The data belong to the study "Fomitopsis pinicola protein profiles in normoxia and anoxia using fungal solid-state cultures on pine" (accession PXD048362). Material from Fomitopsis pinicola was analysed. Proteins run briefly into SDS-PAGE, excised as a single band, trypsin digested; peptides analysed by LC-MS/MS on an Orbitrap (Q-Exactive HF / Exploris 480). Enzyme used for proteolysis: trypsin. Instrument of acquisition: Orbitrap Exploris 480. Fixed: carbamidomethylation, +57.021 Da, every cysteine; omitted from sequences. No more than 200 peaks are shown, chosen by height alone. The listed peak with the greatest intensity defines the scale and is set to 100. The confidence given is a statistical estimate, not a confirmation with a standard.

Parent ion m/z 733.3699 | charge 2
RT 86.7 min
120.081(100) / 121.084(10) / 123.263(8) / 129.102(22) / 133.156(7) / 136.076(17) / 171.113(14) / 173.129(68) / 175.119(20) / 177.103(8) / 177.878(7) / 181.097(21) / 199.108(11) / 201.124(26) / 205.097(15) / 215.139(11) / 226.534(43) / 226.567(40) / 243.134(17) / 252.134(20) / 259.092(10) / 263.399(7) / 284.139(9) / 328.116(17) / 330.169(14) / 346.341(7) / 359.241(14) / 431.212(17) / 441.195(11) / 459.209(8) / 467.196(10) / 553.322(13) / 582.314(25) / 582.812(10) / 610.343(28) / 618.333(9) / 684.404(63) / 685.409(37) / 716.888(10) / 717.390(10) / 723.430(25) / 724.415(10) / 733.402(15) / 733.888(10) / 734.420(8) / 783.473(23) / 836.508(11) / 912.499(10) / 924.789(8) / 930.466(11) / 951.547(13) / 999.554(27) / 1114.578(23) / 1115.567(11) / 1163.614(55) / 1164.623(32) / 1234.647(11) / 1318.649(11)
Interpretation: FGFDSEVPLDALR
Conf.: 0.99
Lower-ranked matches: none
Modified residues: none; Elemental formula: C67H100N16O21; Calculated mass: 1464.7249 Da; Precursor error: +0.2 ppm; Share of listed intensity explained: 32%; Backbone bonds with an ion: 8 of 12; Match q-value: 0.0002; Precursor neutral mass: 1464.725 Da; Order not fixed by the main ion series: S5-E6, P8-D10, A11-L12
Interpreted peaks:
- y1, 175.12
- y3, 359.24
- y6, 684.40
- y7, 783.47
- y9, 999.55
- y10, 1114.58
- y12, 1318.65
- b2, 205.10
- b4, 467.20
- a2, 177.10
- imm(F), 120.08
- imm(F) iso1, 121.08
- y6 iso1, 685.41